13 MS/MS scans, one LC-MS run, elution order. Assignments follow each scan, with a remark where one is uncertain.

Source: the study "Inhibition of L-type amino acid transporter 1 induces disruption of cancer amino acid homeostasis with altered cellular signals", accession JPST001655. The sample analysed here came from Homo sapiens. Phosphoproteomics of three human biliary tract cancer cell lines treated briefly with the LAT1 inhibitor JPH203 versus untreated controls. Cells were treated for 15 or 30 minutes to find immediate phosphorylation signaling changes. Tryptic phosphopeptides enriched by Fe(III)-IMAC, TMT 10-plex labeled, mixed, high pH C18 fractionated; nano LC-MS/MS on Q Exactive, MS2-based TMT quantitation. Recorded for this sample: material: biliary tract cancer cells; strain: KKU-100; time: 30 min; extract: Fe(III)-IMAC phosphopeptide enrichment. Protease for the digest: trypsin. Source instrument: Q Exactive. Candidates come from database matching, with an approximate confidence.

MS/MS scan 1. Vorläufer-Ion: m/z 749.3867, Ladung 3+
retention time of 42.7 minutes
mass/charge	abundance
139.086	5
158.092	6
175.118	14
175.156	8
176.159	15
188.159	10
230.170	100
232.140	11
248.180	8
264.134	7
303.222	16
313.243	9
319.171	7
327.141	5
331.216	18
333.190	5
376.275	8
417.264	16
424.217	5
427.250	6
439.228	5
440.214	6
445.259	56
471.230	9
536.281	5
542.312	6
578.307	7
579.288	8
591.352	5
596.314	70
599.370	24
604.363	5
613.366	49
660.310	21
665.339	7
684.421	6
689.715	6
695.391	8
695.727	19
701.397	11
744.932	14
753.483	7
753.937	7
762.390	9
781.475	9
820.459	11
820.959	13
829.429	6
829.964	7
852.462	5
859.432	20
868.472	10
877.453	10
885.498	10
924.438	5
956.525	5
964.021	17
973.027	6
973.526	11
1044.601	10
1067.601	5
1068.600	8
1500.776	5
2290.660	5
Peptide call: (+229.16)-TNPPTQK(+229.16)PPS(+79.97)PPM(+15.99)SGR, 0.98
Molecular formula: C88[13C]8H159N24[15N]2O31PS
Monoisotopic mass: 2245.1332 Da
Observed mass: 2245.138 Da
Assignments: y1-NH3 = 158.092, y1 = 175.118, intact tag = 230.170, y2 = 232.140, a1 = 303.222, y3 = 319.171, b1 = 331.216, a2 = 417.264, int. PPTQ = 424.217, b2-H2O = 427.250, b2 = 445.259, b3 = 542.312, y6-CH4SO = 596.314, b7-H2O^2 = 604.363, b7^2 = 613.366, y6 = 660.310, int. PTQK(+229.16) = 684.421, b10-H3PO4^2 = 744.932, int. PPTQK(+229.16) = 781.475, y14-H3PO4^2 = 852.462, b6 = 868.472

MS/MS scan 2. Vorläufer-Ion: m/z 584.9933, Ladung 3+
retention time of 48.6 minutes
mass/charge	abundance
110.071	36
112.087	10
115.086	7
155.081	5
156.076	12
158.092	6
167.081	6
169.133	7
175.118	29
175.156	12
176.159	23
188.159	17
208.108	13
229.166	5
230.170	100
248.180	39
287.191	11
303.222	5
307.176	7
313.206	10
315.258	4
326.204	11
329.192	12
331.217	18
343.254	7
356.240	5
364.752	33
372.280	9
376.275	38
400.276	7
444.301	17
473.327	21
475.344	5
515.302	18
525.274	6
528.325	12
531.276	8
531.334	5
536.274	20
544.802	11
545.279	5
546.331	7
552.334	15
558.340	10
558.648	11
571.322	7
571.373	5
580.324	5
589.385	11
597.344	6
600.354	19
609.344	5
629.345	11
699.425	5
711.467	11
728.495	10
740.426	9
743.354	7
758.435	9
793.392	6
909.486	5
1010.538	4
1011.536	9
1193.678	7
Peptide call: (+229.16)-TLSS(+79.97)PTEPVK(+229.16)R, 0.98
Molecular formula: C68[13C]8H132N17[15N]2O25P
Monoisotopic mass: 1751.9588 Da
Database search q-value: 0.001
Observed mass: 1751.958 Da
Assignments: imm(R-NH3) = 112.087, y1-NH3 = 158.092, y1 = 175.118, intact tag = 230.170, a1 = 303.222, b1 = 331.217, y4-NH3^2 = 356.240, y4^2 = 364.752, b2 = 444.301, y7^2 = 528.325, b3 = 531.334, prec-H3PO4^3 = 552.334, b4-H3PO4 = 600.354, y4-NH3 = 711.467, y4 = 728.495

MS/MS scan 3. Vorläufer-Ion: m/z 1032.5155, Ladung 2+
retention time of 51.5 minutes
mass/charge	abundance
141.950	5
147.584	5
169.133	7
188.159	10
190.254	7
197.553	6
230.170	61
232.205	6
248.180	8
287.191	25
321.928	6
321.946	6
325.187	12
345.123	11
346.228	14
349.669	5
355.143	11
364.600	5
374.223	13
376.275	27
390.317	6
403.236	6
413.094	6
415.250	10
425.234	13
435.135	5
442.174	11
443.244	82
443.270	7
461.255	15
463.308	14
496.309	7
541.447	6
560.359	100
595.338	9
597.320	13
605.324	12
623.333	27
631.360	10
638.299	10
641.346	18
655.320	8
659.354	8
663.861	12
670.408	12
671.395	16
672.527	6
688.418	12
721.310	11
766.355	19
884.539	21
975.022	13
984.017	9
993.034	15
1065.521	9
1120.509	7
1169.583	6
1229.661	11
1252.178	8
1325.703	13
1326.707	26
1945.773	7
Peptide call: (+229.16)-GSSPT(+79.97)PPC(+57.02)SPVQPSK(+229.16), 0.65; alternatively (+229.16)-GSSPTPPC(+57.02)S(+79.97)PVQPSK(+229.16), 0.20; alternatively (+229.16)-GSS(+79.97)PTPPC(+57.02)SPVQPSK(+229.16), 0.15
Observed mass: 2063.016 Da
Assignments for the leading candidate: intact tag = 230.170, b1 = 287.191, int. PVQ = 325.187, int. PC(+57.02)S = 345.123, a2 = 346.228, int. PPC(+57.02) = 355.143, b2 = 374.223, y1 = 376.275, int. PPC(+57.02)S = 442.174, b3-H2O = 443.244, b3 = 461.255, y2 = 463.308, y3 = 560.359, int. PPC(+57.02)SPV = 638.299, b5-H3PO4 = 641.346, y4-H2O = 670.408, y4-NH3 = 671.395, y4 = 688.418, b5-H2O = 721.310, y6 = 884.539, y10 = 1325.703

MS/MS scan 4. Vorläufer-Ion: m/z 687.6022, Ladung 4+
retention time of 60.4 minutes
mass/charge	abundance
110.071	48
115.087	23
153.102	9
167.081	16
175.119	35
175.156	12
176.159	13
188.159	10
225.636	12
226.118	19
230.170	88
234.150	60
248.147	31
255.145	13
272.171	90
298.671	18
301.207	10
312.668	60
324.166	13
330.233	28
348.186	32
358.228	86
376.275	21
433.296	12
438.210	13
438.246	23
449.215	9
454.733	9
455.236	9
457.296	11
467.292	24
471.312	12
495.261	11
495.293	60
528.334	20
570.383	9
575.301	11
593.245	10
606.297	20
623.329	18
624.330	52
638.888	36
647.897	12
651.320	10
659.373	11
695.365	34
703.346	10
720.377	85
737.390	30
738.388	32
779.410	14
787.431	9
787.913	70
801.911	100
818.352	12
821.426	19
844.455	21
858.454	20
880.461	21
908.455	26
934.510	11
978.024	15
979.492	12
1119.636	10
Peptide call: (+229.16)-QHEAPSNRPLNELLTPQGPS(+79.97)PR, 0.99
Molecular formula: C112[13C]4H189N35[15N]O39P
Monoisotopic mass: 2746.3755 Da
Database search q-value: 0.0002
Observed mass: 2746.380 Da
Assignments: imm(H) = 110.071, y1 = 175.119, int. PQ = 226.118, intact tag = 230.170, b2^2 = 248.147, y2-NH3 = 255.145, y2 = 272.171, b3^2 = 312.668, a1 = 330.233, b4^2 = 348.186, b1 = 358.228, y4-H3PO4 = 438.246, int. PSNR = 455.236, a2 = 467.292, y5-H3PO4 = 495.261, b8^2 = 575.301, y5 = 593.245, y6-H3PO4 = 623.329, b3 = 624.330, b4 = 695.365, y7-H3PO4 = 720.377, b11^2 = 737.390, b12^2 = 801.911, y7 = 818.352, y8-H3PO4 = 821.426, b13^2 = 858.454, y9-H3PO4 = 934.510, y18-H3PO4^2 = 978.024

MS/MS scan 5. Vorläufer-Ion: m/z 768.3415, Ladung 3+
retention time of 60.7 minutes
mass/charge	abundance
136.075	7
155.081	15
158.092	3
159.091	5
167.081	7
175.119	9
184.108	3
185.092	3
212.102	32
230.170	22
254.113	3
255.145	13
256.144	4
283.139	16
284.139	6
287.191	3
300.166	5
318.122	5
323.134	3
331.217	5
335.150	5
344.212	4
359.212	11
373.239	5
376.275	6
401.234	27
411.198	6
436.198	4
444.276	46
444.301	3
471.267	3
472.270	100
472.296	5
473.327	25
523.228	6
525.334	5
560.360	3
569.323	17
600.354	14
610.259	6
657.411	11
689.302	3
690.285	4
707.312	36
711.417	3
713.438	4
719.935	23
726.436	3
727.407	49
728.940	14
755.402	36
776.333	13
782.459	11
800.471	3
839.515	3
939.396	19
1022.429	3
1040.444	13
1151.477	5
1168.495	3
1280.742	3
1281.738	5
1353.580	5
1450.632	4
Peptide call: (+229.16)-GGGAPWPGGAQTYS(+79.97)PSSTC(+57.02)R, 0.99
Molecular formula: C92[13C]4H145N27[15N]O34PS
Monoisotopic mass: 2302.0041 Da
Observed mass: 2302.003 Da
Assignments: imm(Y) = 136.075, int. PG = 155.081, y1-NH3 = 158.092, imm(W) = 159.091, int. PS-H2O = 167.081, y1 = 175.119, int. PS = 185.092, int. PGG = 212.102, intact tag = 230.170, int. PW-CO = 256.144, int. GGAP = 283.139, int. PW = 284.139, b1 = 287.191, y2-NH3 = 318.122, y2 = 335.150, b2 = 344.212, a3 = 373.239, b3 = 401.234, int. PGGAQ = 411.198, y3 = 436.198, a4 = 444.276, b4 = 472.270, y4 = 523.228, b5 = 569.323, y5 = 610.259, y6-H2O = 689.302, y6-NH3 = 690.285, y6 = 707.312, a6 = 727.407, b6 = 755.402, y7-H3PO4 = 776.333, y8-H3PO4 = 939.396, y9-H3PO4 = 1040.444, y10-H3PO4 = 1168.495, y13-H3PO4 = 1353.580, y14-H3PO4 = 1450.632

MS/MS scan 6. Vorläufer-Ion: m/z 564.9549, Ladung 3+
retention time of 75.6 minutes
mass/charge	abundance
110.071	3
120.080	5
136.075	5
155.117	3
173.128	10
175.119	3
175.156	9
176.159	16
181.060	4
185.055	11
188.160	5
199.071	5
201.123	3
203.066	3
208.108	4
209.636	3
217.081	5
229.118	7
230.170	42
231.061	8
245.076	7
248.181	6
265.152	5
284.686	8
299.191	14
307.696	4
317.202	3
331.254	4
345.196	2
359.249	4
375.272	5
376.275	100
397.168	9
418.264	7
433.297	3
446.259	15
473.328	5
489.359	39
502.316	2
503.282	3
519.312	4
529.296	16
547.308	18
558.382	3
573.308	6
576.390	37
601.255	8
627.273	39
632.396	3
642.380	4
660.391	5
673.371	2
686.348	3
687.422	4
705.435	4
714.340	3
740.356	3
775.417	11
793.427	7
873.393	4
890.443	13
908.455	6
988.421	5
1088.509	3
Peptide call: (+229.16)-S(+79.97)FTLDDESLK(+229.16), 0.98
Molecular formula: C66[13C]8H120N13[15N]2O27P
Monoisotopic mass: 1691.8425 Da
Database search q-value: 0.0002
Observed mass: 1691.843 Da
Assignments: imm(F) = 120.080, int. SL-CO = 173.128, int. ES-H2O = 199.071, int. SL = 201.123, int. DD-CO = 203.066, int. ES = 217.081, int. LD = 229.118, intact tag = 230.170, int. DD = 231.061, int. DE = 245.076, y1-NH3 = 359.249, y1 = 376.275, b1 = 397.168, b2-H3PO4 = 446.259, y2 = 489.359, b3-H3PO4 = 547.308, y3-H2O = 558.382, y3 = 576.390, b3-H2O = 627.273, b4-H3PO4 = 660.391, y4-H2O = 687.422, y4 = 705.435, b4-H2O = 740.356, b5-H3PO4 = 775.417, b5 = 873.393, b6-H3PO4 = 890.443, b6 = 988.421

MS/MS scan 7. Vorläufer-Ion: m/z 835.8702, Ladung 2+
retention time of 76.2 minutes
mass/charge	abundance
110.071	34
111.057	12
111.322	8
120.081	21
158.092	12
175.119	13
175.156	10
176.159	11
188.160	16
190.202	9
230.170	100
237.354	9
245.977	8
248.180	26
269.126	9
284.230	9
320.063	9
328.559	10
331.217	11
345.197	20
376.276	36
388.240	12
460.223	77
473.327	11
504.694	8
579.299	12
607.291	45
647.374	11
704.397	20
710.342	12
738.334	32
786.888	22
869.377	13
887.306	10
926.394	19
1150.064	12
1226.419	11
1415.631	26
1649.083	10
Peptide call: (+229.16)-DDFMMGAS(+79.97)MK(+229.16), 0.99
Molecular formula: C62[13C]8H114N13[15N]2O23PS3
Monoisotopic mass: 1669.7321 Da
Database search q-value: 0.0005
Observed mass: 1669.726 Da
Assignments: imm(F) = 120.081, intact tag = 230.170, b1 = 345.197, y1 = 376.276, b2 = 460.223, a3 = 579.299, b3 = 607.291, y4-H3PO4 = 647.374, y5-H3PO4 = 704.397, a4 = 710.342, b4 = 738.334, prec-H3PO4^2 = 786.888, b5 = 869.377, b6 = 926.394

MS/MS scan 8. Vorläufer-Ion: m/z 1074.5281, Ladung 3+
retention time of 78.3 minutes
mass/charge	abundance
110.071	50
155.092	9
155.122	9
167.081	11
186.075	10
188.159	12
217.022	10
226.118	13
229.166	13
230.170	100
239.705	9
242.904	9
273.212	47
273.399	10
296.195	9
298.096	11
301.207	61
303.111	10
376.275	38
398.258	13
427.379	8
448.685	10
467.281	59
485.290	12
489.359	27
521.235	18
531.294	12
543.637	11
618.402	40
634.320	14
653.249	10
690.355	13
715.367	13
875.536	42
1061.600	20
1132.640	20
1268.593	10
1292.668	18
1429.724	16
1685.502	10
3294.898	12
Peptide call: (+229.16)-APSPT(+79.97)GPALISGAS(+79.97)PVHC(+57.02)AADGTVELK(+229.16), 0.40; alternatively (+229.16)-APSPT(+79.97)GPALIS(+79.97)GASPVHC(+57.02)AADGTVELK(+229.16), 0.15; alternatively (+229.16)-APS(+79.97)PT(+79.97)GPALISGASPVHC(+57.02)AADGTVELK(+229.16), 0.15; alternatively (+229.16)-APS(+79.97)PTGPALISGAS(+79.97)PVHC(+57.02)AADGTVELK(+229.16), 0.10
Observed mass: 3220.562 Da
Assignments for the leading candidate: imm(H) = 110.071, int. GPA = 226.118, intact tag = 230.170, a1 = 273.212, int. HC(+57.02) = 298.096, b1 = 301.207, int. C(+57.02)AA = 303.111, y1 = 376.275, b2 = 398.258, b3-H2O = 467.281, b3 = 485.290, y2 = 489.359, y3 = 618.402, y11^2 = 715.367, y6 = 875.536, y8 = 1061.600, y9 = 1132.640, y10 = 1292.668, b13 = 1429.724

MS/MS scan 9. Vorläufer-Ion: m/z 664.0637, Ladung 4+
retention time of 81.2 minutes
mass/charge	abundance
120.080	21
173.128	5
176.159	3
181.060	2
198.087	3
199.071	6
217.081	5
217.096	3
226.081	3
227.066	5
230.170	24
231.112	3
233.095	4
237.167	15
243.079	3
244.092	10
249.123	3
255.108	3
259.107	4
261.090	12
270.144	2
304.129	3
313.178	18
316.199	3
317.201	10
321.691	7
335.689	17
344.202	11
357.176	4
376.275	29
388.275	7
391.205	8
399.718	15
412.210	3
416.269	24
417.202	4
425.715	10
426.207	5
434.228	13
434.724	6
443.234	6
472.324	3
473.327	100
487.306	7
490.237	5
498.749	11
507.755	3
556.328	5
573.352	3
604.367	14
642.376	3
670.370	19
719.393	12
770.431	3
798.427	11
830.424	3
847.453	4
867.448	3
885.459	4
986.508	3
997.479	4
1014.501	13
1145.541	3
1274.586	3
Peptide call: (+229.16)-SVAS(+79.97)NQSEMEFSSLQDMPK(+229.16), 0.99
Molecular formula: C103[13C]8H180N25[15N]2O41PS2
Monoisotopic mass: 2652.2218 Da
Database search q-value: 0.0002
Observed mass: 2652.226 Da
Assignments: imm(F) = 120.080, int. SE-H2O = 199.071, int. SE = 217.081, intact tag = 230.170, int. EM-CO = 233.095, y2^2 = 237.167, int. EM-H2O = 243.079, int. QD = 244.092, int. EM = 261.090, b1 = 317.201, int. LQD = 357.176, y1 = 376.275, a2 = 388.275, b2 = 416.269, y2 = 473.327, b3 = 487.306, b4-H3PO4 = 556.328, y3 = 604.367, b5-H3PO4 = 670.370, y4 = 719.393, b6-H3PO4 = 798.427, y5-NH3 = 830.424, y5 = 847.453, b7-H3PO4 = 885.459, b8-H3PO4 = 1014.501, b9-H3PO4 = 1145.541, b10-H3PO4 = 1274.586

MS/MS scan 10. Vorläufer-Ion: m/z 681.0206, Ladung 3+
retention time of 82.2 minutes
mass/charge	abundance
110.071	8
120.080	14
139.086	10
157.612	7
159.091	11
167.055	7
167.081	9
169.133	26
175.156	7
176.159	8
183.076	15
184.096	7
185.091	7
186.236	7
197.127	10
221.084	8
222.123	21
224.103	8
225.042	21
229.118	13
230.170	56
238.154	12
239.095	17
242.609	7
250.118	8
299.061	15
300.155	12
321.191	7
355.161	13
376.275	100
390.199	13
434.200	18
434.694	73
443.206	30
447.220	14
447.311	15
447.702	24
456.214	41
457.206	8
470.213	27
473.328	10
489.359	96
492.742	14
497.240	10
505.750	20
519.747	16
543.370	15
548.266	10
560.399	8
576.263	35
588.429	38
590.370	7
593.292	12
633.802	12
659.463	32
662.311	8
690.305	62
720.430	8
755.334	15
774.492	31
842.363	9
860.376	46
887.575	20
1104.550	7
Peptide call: (+229.16)-C(+57.02)GENTS(+79.97)PVLDAVLK(+229.16), 0.85; alternatively (+229.16)-C(+57.02)GENT(+79.97)SPVLDAVLK(+229.16), 0.15
Molecular formula: C79[13C]8H148N19[15N]2O30PS
Monoisotopic mass: 2040.0368 Da
Observed mass: 2040.040 Da
Assignments for the leading candidate: intact tag = 230.170, int. LDA = 300.155, y1 = 376.275, b1 = 390.199, b2 = 447.220, y2 = 489.359, a3 = 548.266, b3 = 576.263, y3 = 588.429, y4 = 659.463, a4 = 662.311, b4 = 690.305, y5 = 774.492, b6-H3PO4 = 860.376, y6 = 887.575

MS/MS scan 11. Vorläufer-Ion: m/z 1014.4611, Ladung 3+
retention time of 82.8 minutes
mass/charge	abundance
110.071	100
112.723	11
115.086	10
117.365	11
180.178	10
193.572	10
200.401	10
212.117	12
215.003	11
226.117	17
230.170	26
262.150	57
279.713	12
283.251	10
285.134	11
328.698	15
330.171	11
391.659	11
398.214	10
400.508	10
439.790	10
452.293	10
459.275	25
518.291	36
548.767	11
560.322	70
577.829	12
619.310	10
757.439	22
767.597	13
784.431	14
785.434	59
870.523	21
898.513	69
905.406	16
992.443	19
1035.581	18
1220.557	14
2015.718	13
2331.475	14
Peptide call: (+229.16)-TQTPQLHFLDT(+79.97)DDEVSPTSWGDSR, 0.90
Molecular formula: C125[13C]4H195N33[15N]O49P
Monoisotopic mass: 3040.3654 Da
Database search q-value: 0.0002
Observed mass: 3040.361 Da
Assignments: imm(H) = 110.071, int. PQ = 226.117, intact tag = 230.170, y2 = 262.150, int. HF = 285.134, int. LHF = 398.214, b2 = 459.275, b7^2 = 518.291, b3 = 560.322, a5 = 757.439, b5 = 785.434, a6 = 870.523, b6 = 898.513, y8 = 905.406, y9 = 992.443, b7 = 1035.581, y11 = 1220.557

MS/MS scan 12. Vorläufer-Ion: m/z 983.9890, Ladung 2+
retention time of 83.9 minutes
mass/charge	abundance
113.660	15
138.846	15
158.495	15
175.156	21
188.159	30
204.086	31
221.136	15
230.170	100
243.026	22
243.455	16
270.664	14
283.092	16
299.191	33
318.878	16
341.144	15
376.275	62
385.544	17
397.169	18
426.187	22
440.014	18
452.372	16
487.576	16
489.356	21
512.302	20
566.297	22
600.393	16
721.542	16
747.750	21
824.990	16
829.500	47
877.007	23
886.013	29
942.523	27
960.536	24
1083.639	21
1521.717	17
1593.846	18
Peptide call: (+229.16)-S(+79.97)VNFSLT(+79.97)PNEIK(+229.16), 0.65; alternatively (+229.16)-S(+79.97)VNFS(+79.97)LTPNEIK(+229.16), 0.25
Observed mass: 1965.963 Da
Assignments for the leading candidate: intact tag = 230.170, int. PNE = 341.144, y1 = 376.275, b1 = 397.169, y2 = 489.356, b3-H3PO4 = 512.302, y3-H2O = 600.393, y5 = 829.500

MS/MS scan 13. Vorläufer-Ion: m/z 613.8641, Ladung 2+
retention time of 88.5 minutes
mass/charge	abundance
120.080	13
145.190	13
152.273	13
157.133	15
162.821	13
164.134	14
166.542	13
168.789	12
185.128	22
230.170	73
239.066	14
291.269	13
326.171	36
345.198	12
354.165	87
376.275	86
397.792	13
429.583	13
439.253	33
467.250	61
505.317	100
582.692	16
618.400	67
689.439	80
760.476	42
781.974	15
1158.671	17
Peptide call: (+42.01)-EVVPAEIAK(+229.16), 0.85
Molecular formula: C53[13C]4H96N11[15N]O17
Monoisotopic mass: 1225.7121 Da
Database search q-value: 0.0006
Observed mass: 1225.714 Da
Assignments: intact tag = 230.170, y1 = 376.275, a4 = 439.253, b4 = 467.250, y4 = 689.439, y5 = 760.476